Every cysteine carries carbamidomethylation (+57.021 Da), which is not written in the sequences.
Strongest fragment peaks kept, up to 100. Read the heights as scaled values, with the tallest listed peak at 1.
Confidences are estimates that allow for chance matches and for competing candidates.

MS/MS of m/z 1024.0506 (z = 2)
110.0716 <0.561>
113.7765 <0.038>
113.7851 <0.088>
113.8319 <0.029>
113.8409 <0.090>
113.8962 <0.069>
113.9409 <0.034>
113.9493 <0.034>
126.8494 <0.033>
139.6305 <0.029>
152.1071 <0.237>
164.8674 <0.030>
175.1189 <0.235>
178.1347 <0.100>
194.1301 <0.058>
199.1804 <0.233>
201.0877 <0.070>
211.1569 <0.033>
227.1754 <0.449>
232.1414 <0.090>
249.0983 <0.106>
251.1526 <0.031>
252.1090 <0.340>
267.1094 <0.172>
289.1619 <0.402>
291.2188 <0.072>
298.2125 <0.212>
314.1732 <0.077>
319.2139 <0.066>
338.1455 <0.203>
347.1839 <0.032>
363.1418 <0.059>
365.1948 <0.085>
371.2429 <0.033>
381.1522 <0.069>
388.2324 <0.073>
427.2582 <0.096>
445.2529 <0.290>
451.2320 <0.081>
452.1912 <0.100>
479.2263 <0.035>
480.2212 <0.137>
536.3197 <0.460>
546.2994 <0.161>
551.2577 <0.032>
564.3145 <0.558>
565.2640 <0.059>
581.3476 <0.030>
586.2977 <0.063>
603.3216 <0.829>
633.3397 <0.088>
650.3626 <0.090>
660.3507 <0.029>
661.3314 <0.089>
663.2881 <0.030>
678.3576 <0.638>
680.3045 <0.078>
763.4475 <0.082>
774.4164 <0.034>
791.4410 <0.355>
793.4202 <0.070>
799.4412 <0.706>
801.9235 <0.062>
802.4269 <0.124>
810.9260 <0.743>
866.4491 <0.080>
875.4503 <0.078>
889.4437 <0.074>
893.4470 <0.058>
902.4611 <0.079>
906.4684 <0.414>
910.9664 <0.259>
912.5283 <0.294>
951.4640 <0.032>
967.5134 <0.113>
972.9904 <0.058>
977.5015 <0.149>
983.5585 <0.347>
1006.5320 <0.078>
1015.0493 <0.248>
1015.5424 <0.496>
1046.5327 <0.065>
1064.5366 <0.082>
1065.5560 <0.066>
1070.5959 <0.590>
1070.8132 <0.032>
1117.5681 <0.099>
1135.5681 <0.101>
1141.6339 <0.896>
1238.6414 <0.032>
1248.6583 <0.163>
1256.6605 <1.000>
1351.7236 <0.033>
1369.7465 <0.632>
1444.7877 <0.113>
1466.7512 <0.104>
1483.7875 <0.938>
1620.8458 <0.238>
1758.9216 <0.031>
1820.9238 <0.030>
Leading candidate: LLAEHNLDASAIK[+68.0262]GTGVGGR (secure, 99%)
Modified residues: crotonylation on K13
Formula: C88H147N27O29
Calculated monoisotopic mass: 2046.0858 Da
Mass error: +0.4 ppm
Explained intensity: 90%
Cleavages seen: 19 of 19
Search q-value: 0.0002
Protein: Dihydrolipoyllysine-residue succinyltransferase component of 2-oxoglutarate dehydrogenase complex (sucB, P0AFG7)
Precursor neutral mass: 2046.087 Da
Order not fixed by the main ion series: none
Fragment matches: y13 = 1256.6605, y15 = 1483.7875, y12 = 1141.6339, y7 = 603.3216, y16(2+) = 810.9260, y8 = 799.4412, b6 = 678.3576, y14 = 1369.7465, y11 = 1070.5959, H immonium = 110.0716, b5 = 564.3145, precursor-NH3(2+) = 1015.5424, a5 = 536.3197, b2 = 227.1754, b8 = 906.4684, y3 = 289.1619, b7 = 791.4410, y10 = 983.5585, internal HN = 252.1090, y9 = 912.5283, y5 = 445.2529, y18(2+) = 910.9664, precursor-H2O(2+) = 1015.0493, y16 = 1620.8458, y1 = 175.1189, a2 = 199.1804, b3 = 298.2125, internal AEH = 338.1455, internal EH = 267.1094, b12 = 1248.6583, y6 = 546.2994, b9 = 977.5015, internal HNLD = 480.2212, y19(2+) = 967.5134, b13 = 1444.7877, internal EH-H2O = 249.0983, y15-NH3 = 1466.7512, b11 = 1135.5681, internal AEHN = 452.1912, b11-H2O = 1117.5681, b4 = 427.2582, y2 = 232.1414, a6 = 650.3626, b6-NH3 = 661.3314, internal HNL = 365.1948, b10 = 1064.5366, a7 = 763.4475, internal LAEH = 451.2320, y17-H2O(2+) = 866.4491, y18-NH3(2+) = 902.4611, y17(2+) = 875.4503, internal LAE = 314.1732, b8-NH3 = 889.4437, y4 = 388.2324, b15-NH3(2+) = 793.4202, internal AE = 201.0877, internal EHN = 381.1522, b10-H2O = 1046.5327, y7-NH3 = 586.2977, b15(2+) = 801.9235, internal EHN-H2O = 363.1418, b7-NH3 = 774.4164, y14-H2O = 1351.7236, y13-H2O = 1238.6414, y18 = 1820.9238, b6-H2O = 660.3507

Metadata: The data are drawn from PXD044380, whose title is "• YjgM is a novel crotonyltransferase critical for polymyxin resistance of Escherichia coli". The sample originates from Escherichia coli. Conditions of this sample: material: whole-cell protein; genotype: wild type; extract: crotonyl-lysine peptide enrichment. Enzymatic digestion was performed using trypsin. Instrument: Q Exactive (fragmentation by HCD).